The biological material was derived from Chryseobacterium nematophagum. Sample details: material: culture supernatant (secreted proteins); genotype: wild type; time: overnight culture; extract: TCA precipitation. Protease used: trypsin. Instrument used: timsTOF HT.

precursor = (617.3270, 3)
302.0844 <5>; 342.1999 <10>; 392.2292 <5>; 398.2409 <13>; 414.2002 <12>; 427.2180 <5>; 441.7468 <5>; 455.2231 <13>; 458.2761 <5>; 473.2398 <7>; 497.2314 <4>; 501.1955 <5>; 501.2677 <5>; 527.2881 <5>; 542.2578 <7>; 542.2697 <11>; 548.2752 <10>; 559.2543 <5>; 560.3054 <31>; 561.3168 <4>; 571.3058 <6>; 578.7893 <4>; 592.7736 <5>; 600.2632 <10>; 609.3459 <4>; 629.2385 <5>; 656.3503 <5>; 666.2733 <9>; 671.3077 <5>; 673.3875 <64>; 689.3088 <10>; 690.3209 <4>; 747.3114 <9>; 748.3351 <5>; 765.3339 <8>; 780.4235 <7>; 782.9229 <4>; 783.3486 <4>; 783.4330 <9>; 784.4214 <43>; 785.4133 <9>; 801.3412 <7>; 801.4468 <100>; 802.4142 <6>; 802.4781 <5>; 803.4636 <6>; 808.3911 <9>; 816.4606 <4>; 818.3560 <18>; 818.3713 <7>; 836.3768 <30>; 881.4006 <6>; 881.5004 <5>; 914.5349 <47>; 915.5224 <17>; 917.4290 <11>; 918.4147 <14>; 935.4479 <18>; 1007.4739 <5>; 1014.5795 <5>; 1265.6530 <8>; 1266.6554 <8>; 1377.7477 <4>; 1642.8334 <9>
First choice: AVNTSTDFVIQLDNAIK selected as M+1 (probable, 90%)
Molecular formula: C81H133N21O28
Calculated monoisotopic mass: 1847.9629 Da
Measured neutral mass: 1848.959 Da (M+1 peak)
Order taken from the database: A1-N3, T4-S5, T6-D7, D13-K17
Ions assigned:
801.4468  y7
673.3875  y6
914.5349  y8
784.4214  y7-NH3
560.3054  y5
836.3768  b8
935.4479  b9
918.4147  b9-NH3
455.2231  b5-H2O
414.2002  int LDNA
917.4290  b9-H2O
689.3088  b7
783.4330  y7-H2O
818.3713  b8-H2O
473.2398  b5
656.3503  y6-NH3
671.3077  b7-H2O
392.2292  y7-H2O++
782.9229  y14++